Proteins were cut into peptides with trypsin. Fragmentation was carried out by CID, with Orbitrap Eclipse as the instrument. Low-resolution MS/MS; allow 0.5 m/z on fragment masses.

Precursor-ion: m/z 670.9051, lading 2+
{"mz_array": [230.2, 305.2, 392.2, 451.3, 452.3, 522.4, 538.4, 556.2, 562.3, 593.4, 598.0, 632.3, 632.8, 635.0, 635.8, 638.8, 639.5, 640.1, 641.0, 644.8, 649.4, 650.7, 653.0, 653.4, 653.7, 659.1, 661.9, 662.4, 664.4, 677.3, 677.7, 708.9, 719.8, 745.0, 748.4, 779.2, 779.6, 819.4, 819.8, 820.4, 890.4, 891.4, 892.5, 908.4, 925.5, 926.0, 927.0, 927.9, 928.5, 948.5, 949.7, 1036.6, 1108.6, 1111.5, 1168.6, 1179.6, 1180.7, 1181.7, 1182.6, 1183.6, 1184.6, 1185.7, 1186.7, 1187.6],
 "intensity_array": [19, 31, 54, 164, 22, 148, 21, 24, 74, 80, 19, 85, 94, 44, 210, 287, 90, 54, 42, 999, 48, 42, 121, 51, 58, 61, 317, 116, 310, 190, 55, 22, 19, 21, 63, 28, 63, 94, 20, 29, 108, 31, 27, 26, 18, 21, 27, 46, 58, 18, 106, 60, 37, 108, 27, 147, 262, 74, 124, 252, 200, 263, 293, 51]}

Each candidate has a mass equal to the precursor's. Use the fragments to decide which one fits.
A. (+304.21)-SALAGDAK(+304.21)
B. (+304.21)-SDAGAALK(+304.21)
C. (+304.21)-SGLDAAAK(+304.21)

Final answer: C, (+304.21)-SGLDAAAK(+304.21). The number of matched b and y ions is 6 for A, 6 for B and 13 for C.

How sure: very strong, 99%
Assigned peaks: 451.3 y1 | 522.4 y2 | 593.4 y3 | 664.4 y4 | 779.6 y5 | 949.7 y7 | 392.2 b1 | 562.3 b3 | 677.3 b4 | 748.4 b5 | 819.4 b6 | 890.4 b7 | 649.4 a4 | 661.9 p-H2O(2+) | 452.3 y1 M+1 | 891.4 b7 M+1